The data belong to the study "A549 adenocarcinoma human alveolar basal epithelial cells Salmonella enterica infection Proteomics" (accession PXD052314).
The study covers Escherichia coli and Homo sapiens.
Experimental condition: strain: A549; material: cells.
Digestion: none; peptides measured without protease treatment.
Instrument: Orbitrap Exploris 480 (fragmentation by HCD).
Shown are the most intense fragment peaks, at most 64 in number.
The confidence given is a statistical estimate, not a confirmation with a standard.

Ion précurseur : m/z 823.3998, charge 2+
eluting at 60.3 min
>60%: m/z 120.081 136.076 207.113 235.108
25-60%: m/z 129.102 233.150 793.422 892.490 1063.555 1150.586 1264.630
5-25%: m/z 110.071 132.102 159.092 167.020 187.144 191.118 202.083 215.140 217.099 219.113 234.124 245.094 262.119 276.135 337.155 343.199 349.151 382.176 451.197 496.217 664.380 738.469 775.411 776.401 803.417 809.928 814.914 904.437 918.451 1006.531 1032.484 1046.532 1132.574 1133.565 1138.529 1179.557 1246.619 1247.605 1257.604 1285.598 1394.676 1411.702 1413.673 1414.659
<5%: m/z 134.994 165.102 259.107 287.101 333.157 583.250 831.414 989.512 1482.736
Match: YAFNSGNVERFQTL
Chance of being right: 99%
Elemental formula: C74H108N20O23 | Calculated monoisotopic mass: 1644.7896 Da | Precursor mass error: -2.8 ppm | Intensity explained: 82% | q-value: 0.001 | From protein: 26S proteasome non-ATPase regulatory subunit 13 (PSMD13, Q9UNM6) | Protein positions: 238-251 | Neutral mass: 1644.785 Da | Order not fixed by the main ion series: none
Explained peaks:
m/z 120.081: F immonium
m/z 132.102: y1+
m/z 136.076: Y immonium
m/z 191.118: internal AF-CO
m/z 202.083: internal NS
m/z 207.113: a2+
m/z 215.140: y2-H2O+
m/z 217.099: b2-H2O+
m/z 219.113: internal AF
m/z 233.150: y2+
m/z 234.124: internal FN-CO
m/z 235.108: b2+
m/z 262.119: internal FN
m/z 276.135: internal FQ
m/z 333.157: internal AFN
m/z 343.199: y3-H2O+
m/z 349.151: internal FNS
m/z 382.176: b3+
m/z 496.217: b4+
m/z 583.250: b5+
m/z 664.380: y5+
m/z 775.411: y6-H2O+
m/z 776.401: y6-NH3+
m/z 793.422: y6+
m/z 892.490: y7+
m/z 989.512: y8-NH3+
m/z 1006.531: y8+
m/z 1046.532: y9-NH3+
m/z 1063.555: y9+
m/z 1132.574: y10-H2O+
m/z 1133.565: y10-NH3+
m/z 1138.529: b10+
m/z 1150.586: y10+
m/z 1246.619: y11-H2O+
m/z 1247.605: y11-NH3+
m/z 1257.604: a11+
m/z 1264.630: y11+
m/z 1285.598: b11+
m/z 1394.676: y12-NH3+
m/z 1411.702: y12+
m/z 1482.736: y13+